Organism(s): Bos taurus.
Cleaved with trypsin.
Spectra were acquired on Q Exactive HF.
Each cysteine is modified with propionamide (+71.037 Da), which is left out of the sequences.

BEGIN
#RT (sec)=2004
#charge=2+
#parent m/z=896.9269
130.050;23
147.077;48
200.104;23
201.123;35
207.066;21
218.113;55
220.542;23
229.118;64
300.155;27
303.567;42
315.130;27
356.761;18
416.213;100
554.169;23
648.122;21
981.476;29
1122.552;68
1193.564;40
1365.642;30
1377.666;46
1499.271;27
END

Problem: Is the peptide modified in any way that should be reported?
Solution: None to report.

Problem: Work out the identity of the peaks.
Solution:
147.077	y1
218.113	y2
416.213	y4
1122.552	y11
1365.642	y13
229.118	b2
300.155	b3
981.476	b9
1193.564	b11
130.050	y1-NH3
200.104	y2-H2O
201.123	a2
315.130	internal AQD

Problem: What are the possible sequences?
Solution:
1. DIAQDQGPRPDPSPTAQ, 0.99

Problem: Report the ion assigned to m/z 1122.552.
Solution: m/z 1122.552 is labelled y11, which refers to the last 11 residues (GPRPDPSPTAQ), charge 1+.

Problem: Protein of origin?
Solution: 11-beta-hydroxysteroid dehydrogenase type 2 (HSD11B2, O77667), residues 388 to 404.